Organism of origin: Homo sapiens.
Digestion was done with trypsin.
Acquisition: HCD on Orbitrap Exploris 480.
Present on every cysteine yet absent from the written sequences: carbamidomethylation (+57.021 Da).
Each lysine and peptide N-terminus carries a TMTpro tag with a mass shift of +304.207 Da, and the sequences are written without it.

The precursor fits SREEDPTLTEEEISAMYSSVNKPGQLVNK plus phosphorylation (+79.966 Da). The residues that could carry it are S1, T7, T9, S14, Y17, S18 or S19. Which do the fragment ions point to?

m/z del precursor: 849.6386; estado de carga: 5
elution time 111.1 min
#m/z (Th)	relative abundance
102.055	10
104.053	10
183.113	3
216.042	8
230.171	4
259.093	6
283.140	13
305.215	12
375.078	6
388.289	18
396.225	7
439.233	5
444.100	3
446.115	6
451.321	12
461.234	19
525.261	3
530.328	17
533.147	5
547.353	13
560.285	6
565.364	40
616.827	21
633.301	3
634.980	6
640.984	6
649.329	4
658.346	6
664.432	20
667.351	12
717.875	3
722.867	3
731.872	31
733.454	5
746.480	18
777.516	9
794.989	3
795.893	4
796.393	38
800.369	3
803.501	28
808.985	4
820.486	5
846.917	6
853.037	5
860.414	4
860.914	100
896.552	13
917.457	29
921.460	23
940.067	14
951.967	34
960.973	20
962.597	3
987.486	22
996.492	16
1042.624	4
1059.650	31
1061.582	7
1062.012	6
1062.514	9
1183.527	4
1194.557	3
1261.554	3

The modification lies on Y17, hence SREEDPTLTEEEISAMY[Phospho]SSVNKPGQLVNK. There is a fit between y12^2+ at 940.067 and b17^2+ at 1183.527 and Y17, and none between y12^2+ at 940.067 and b17^2+ at 1183.527 and S18. Looking at y11^2+ at 896.552, y12^2+ at 940.067 and b17^2+ at 1183.527, the match is with Y17, not with S19. Y17 accounts for b14^2+ at 960.973, b15^2+ at 996.492 and y13^2+ at 1061.582, which S14 cannot do.

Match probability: 0.99
Peak labels:
mz,ion
451.321,y1
565.364,y2
664.432,y3
777.516,y4
962.597,y6
1059.650,y7
530.328,y7^2+
746.480,y8^2+
803.501,y9^2+
853.037,y10^2+
896.552,y11^2+
940.067,y12^2+
1061.582,y13^2+
921.460,b5
461.234,b5^2+
560.285,b7^2+
616.827,b8^2+
667.351,b9^2+
731.872,b10^2+
796.393,b11^2+
860.914,b12^2+
917.457,b13^2+
960.973,b14^2+
996.492,b15^2+
1062.012,b16^2+
1183.527,b17^2+
1062.514,b22^3+
547.353,y2-H2O
1042.624,y7-NH3
794.989,y9-NH3^2+
658.346,b9-H2O^2+
722.867,b10-H2O^2+
951.967,b14-H2O^2+
987.486,b15-H2O^2+
1261.554,b19-H2O^2+
259.093,int EE
283.140,int PGQ
375.078,int MY[Phospho]
396.225,int PGQL
446.115,int AMY[Phospho]
533.147,int SAMY[Phospho]
733.454,int SVNK
102.055,immonium E
104.053,immonium M
216.042,immonium Y(ph)
305.215,intact tag